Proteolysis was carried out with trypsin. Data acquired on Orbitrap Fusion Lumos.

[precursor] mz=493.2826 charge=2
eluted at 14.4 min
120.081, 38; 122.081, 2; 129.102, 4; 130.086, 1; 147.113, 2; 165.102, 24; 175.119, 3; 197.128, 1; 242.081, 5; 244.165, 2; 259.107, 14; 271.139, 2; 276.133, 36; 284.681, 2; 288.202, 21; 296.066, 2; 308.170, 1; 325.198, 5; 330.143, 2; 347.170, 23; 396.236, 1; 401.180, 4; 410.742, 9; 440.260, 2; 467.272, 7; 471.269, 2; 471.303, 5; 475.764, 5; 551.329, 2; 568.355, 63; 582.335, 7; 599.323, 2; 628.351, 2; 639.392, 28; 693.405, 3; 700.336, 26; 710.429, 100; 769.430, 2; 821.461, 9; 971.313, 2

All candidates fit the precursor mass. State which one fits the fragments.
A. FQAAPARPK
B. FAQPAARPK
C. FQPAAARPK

(A)

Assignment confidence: 99%
Annotated peaks: 120.081 immonium F | 129.102 y1-H2O | 130.086 y1-NH3 | 147.113 y1 | 244.165 y2 | 259.107 b2-NH3 | 271.139 internal QAA | 276.133 b2 | 284.681 y5^2 | 325.198 internal PAR | 330.143 b3-NH3 | 347.170 b3 | 396.236 internal APAR | 401.180 b4-NH3 | 471.303 y4 | 551.329 y5-NH3 | 568.355 y5 | 639.392 y6 | 693.405 y7-NH3 | 710.429 y7 | 821.461 y8-NH3